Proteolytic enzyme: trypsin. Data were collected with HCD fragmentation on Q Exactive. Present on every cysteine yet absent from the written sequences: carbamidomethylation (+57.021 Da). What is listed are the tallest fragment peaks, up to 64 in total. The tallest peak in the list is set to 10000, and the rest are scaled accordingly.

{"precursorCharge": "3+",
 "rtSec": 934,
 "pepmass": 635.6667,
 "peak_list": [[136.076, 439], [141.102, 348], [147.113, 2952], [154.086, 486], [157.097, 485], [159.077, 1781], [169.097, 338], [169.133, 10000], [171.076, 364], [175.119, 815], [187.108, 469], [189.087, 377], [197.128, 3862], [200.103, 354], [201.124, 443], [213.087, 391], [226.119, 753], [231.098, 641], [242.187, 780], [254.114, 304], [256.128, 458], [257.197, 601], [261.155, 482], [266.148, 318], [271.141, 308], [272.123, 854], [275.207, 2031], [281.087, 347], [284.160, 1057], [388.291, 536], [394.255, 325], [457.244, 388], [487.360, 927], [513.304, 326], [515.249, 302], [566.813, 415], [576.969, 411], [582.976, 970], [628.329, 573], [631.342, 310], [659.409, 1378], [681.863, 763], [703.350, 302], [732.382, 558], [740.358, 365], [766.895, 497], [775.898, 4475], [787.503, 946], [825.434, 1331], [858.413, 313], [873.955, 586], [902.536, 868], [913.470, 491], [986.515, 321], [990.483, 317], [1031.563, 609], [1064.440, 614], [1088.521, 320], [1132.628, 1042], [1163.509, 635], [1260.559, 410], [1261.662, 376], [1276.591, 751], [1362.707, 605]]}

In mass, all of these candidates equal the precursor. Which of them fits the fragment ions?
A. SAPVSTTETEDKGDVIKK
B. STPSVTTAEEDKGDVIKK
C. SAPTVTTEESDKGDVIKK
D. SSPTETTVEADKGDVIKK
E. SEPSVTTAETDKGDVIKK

A, which is SAPVSTTETEDKGDVIKK. Matched b and y ions stand at 19 for A, 10 for B, 12 for C, 9 for D and 10 for E.

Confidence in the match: very high
Ions assigned: 141.102 = int AP-CO, 147.113 = y1, 159.077 = b2, 169.097 = int AP, 169.133 = int PV-CO, 171.076 = int ST-H2O, 187.108 = int VS, 189.087 = int ST, 197.128 = int PV, 213.087 = int TE-H2O, 231.098 = int TE, 242.187 = int IK, 256.128 = b3, 257.197 = y2-H2O, 266.148 = int PVS-H2O, 272.123 = int GDV, 275.207 = y2, 284.160 = int PVS, 388.291 = y3, 394.255 = y7 2+, 487.360 = y4, 566.813 = y10 2+, 582.976 = y16 3+, 659.409 = y6, 681.863 = y12 2+, 732.382 = y13 2+, 766.895 = y14-H2O 2+, 775.898 = y14 2+, 787.503 = y7, 825.434 = y15 2+, 873.955 = y16 2+, 902.536 = y8, 1132.628 = y10, 1261.662 = y11, 1362.707 = y12